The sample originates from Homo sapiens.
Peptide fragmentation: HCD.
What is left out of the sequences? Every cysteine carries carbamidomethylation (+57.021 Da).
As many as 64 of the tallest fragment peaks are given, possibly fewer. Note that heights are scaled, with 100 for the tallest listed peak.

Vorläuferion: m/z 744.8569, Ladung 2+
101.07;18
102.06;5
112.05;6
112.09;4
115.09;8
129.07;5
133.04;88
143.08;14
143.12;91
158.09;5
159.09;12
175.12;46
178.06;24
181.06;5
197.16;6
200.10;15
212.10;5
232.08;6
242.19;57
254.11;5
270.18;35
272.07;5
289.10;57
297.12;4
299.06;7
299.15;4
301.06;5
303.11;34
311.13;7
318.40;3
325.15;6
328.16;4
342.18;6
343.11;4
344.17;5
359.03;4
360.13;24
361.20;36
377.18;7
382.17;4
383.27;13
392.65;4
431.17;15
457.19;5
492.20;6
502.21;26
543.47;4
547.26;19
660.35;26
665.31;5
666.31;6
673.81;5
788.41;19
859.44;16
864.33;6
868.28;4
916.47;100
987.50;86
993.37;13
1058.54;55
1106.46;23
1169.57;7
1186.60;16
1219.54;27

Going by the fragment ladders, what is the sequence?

Precursor record: m/z 744.8569 | charge 2+ | neutral mass 1487.699 Da.

y fragments, read from the C-terminus, starting with one water and one proton (19.018):
y1 175.12: +156.10 = R
y2 361.20: +186.08 = W
y 547.26: +186.06 = a gap that fits W, or A + D, or E + G (order open)
y 660.35: +113.09 = L/I
y 788.41: +128.06 = Q
y 859.44: +71.03 = A
y 916.47: +57.03 = G
y 987.50: +71.03 = A
y 1058.54: +71.04 = A
y 1186.60: +128.06 = Q
From: last y ion; to: whole peptide (MH+); difference: 302.11 = an unassigned stretch

Here is the b series, read from the N-terminus and starting from a proton (1.007):
b2 143.08: +142.07 = a gap consistent with A + A
b3 303.11: +160.03 = C(+57.02)
b4 431.17: +128.06 = Q
b5 502.21: +71.04 = A

Partial sequence: (142.07 Da)CQAAGAQL(186.06 Da)WR. L is written for L/I.

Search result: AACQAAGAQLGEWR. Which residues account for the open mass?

Gap 142.07 -> AA (142.074)
Gap 186.06 -> GE (186.064)
Calculated mass 1487.694 Da; observed 1487.699 Da.

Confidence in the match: 99%
Labelled peaks:
- 101.07: immonium Q
- 102.06: immonium E
- 112.09: immonium R-NH3
- 115.09: a2
- 129.07: int. AG
- 133.04: immonium C(cam)
- 143.08: b2
- 158.09: y1-NH3
- 159.09: immonium W
- 175.12: y1
- 200.10: int. QA
- 232.08: int. AC
- 289.10: int. CQ
- 303.11: b3
- 328.16: int. QAAG
- 344.17: y2-NH3
- 360.13: int. ACQ
- 361.20: y2
- 431.17: b4
- 502.21: b5
- 547.26: y4
- 660.35: y5
- 665.31: y12-NH3^2
- 673.81: y12^2
- 788.41: y6
- 859.44: y7
- 916.47: y8
- 987.50: y9
- 1058.54: y10
- 1169.57: y11-NH3
- 1186.60: y11